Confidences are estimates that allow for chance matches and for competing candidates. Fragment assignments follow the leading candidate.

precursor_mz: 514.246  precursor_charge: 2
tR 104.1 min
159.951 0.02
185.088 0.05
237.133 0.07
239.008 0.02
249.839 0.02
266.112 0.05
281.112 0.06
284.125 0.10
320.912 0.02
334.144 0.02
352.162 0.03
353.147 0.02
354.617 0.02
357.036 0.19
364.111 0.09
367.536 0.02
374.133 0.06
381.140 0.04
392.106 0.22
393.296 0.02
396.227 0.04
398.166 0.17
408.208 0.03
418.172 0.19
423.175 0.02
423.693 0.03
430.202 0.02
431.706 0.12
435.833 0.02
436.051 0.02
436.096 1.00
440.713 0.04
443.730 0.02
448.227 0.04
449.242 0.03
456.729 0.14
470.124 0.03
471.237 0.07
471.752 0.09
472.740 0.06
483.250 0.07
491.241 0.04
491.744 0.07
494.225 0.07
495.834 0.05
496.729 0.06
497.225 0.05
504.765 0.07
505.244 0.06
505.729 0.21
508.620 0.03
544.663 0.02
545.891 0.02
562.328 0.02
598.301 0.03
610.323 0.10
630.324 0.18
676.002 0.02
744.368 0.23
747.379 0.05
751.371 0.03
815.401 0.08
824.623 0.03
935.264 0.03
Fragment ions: 281.112 y2 | 418.172 y3 | 630.324 y5 | 744.368 y6 | 815.401 y7 | 408.208 y7++ | 456.729 y8++ | 284.125 b3 | 398.166 b4 | 610.323 b6 | 747.379 b7 | 431.706 b8++ | 448.227 y8-NH3++ | 266.112 b3-H2O | 381.140 b4-NH3 | 494.225 b5-NH3 | 185.088 a2 | 505.244 precursor-H2O++ | 505.729 precursor-NH3++ | 352.162 internal VHD | 396.227 internal PANI
Putative peptide: DPANIVHDF
Confidence: 0.99
Modifications: none
Theoretical neutral mass: 1026.4771 Da
Explained intensity: 42%
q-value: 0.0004
Protein: Integral membrane protein 2B (ITM2B, Q9Y287)
Taxon: Homo sapiens
Stretches of unproven order: I5-V6

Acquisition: Taxonomy: Homo sapiens. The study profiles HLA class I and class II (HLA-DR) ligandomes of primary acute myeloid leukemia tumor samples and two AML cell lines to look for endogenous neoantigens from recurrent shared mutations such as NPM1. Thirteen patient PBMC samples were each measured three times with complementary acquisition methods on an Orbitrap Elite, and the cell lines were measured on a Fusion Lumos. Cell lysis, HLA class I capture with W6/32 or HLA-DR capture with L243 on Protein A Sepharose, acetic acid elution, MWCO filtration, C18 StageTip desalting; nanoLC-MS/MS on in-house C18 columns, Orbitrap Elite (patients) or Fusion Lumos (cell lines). The sample: material: peripheral blood mononuclear cells; clinical group: acute myeloid leukemia; extract: HLA-bound peptides (immunoprecipitation). No protease digestion was performed before the peptides were measured. Peptide fragmentation: CID.